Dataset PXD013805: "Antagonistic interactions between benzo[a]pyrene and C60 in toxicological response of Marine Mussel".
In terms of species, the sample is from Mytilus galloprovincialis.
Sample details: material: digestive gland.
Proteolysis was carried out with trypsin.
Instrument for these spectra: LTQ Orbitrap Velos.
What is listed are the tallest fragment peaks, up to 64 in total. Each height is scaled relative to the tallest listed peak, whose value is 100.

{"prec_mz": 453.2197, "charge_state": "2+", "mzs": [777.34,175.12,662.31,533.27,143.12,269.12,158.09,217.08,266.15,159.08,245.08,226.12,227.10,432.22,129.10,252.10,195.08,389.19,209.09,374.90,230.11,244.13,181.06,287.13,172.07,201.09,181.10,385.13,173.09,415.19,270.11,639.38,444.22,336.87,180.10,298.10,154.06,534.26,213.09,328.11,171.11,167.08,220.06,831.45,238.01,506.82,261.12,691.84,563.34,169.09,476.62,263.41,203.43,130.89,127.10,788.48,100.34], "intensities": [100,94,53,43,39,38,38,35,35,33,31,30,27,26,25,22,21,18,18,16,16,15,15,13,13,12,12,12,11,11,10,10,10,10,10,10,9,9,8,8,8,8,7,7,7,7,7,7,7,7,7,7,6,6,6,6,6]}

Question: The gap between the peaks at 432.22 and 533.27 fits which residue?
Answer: The interval measures 101.05 and matches threonine (T), residue mass 101.05.

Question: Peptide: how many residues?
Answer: Residue count: 8.

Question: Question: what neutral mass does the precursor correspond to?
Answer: Mass (neutral) 904.425 Da, computed as (m/z − 1.00728) × 2.

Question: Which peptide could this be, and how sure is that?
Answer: KDETGAER (confidence 99%)

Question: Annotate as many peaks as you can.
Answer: {"y1 +R": 175.12, "y4 +GAE": 432.22, "y5 +T": 533.27, "y6 +E": 662.31, "y7 +D": 777.34, "b2 +KD": 244.13, "y1-NH3": 158.09, "y2-NH3": 287.13, "y4-NH3": 415.19, "b2-H2O": 226.12, "b2-NH3": 227.10, "parent-H2O++": 444.22, "int(TG)": 159.08, "int(AE-CO)": 173.09, "int(AE)": 201.09, "int(DE-CO)": 217.08, "int(TGA)": 230.11, "int(DE)": 245.08}